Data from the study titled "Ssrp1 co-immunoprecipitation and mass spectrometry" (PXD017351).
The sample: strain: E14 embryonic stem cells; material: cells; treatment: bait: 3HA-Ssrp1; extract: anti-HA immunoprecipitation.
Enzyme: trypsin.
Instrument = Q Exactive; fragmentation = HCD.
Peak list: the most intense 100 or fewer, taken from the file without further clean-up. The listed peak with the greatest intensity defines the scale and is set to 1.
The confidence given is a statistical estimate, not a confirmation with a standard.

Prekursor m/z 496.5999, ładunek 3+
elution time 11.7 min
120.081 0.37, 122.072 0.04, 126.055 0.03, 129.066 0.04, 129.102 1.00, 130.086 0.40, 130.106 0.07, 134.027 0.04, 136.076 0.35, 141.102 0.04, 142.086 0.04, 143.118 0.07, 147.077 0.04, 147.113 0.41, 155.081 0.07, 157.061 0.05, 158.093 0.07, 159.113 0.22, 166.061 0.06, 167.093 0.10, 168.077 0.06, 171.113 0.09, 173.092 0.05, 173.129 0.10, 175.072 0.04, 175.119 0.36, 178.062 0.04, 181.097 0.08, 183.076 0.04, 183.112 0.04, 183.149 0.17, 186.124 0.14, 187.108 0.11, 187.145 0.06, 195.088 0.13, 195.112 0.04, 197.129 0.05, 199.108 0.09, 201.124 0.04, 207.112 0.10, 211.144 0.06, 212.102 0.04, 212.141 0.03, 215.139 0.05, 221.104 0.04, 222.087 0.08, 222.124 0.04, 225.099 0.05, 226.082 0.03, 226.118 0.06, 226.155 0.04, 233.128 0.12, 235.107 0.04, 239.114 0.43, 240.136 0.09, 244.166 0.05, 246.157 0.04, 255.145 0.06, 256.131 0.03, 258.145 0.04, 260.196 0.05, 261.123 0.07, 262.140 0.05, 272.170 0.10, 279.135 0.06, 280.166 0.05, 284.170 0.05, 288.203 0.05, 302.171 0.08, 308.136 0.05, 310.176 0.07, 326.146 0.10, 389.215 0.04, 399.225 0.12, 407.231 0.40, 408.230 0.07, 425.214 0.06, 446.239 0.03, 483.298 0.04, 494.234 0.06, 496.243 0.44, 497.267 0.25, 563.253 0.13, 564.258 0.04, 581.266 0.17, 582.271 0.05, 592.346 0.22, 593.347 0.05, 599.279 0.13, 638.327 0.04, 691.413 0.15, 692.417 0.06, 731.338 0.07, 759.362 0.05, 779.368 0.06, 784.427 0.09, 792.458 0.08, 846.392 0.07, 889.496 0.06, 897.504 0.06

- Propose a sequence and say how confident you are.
  THSVSSPTVGKPYK
Estimated confidence: 0.99

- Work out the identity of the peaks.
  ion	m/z
y1-H2O	129.10
y1-NH3	130.09
y1-H2O isotope	130.11
imm. Y	136.08
y2-NH3++	147.08
y1	147.11
b2-H2O	221.10
b2	239.11
int(TVG-H2O)	240.14
int(TVG)	258.15
b3-H2O	308.14
y2	310.18
b3	326.15
y3	407.23
y3 isotope	408.23
b4	425.21
int(GKPY)	446.24
b5-H2O	494.23
b6-H2O	581.27
b6-H2O isotope	582.27
y5	592.35
y5 isotope	593.35
b6	599.28
y6	691.41
y6 isotope	692.42
b8-H2O	779.37
y7	792.46

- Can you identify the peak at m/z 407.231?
  Peak at m/z 407.231, assigned y3: the last 3 residues (PYK), charge 1+.